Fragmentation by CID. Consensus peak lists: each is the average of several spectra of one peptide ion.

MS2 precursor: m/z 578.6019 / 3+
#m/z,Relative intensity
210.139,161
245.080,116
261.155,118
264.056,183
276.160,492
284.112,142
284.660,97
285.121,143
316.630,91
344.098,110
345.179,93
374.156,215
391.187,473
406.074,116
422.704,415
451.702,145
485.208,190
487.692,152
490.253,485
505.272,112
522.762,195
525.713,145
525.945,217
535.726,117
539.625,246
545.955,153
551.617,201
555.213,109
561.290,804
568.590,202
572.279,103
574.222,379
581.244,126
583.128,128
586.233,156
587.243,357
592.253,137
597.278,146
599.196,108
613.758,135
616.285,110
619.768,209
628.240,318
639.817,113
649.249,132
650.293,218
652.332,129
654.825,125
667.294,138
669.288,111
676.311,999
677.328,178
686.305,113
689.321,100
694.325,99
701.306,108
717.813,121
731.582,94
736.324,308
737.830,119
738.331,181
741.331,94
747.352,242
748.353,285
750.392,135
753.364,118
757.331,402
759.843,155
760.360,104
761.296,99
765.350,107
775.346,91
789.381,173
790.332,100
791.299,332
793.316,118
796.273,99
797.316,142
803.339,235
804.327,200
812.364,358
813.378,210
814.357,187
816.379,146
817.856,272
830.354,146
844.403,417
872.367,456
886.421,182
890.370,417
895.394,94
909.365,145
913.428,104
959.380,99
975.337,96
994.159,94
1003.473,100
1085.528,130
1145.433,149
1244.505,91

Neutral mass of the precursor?
1732.784 Da, from (m/z − 1.00728) × 3.

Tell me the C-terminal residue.
Arginine (R).

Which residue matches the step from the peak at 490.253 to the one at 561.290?
The residue matching the gap of 71.037 is alanine (A), residue mass 71.037.

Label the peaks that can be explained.
276.16 (y2), 391.19 (y3), 490.25 (y4), 561.29 (y5), 676.31 (y6), 747.35 (y7), 844.40 (y8), 422.70 (y8^2), 736.32 (y14^2), 817.86 (y15^2), 572.28 (b5), 803.34 (b7), 890.37 (b8), 587.24 (b11^2), 1244.51 (b12), 374.16 (y3-NH3), 913.43 (y9-H2O), 872.37 (b8-H2O), 485.21 (b9-H2O^2), 613.76 (b12-H2O^2), 775.35 (a7)

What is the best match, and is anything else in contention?
- VYATHC(cam)ASPADAVN(deam)TR (99%)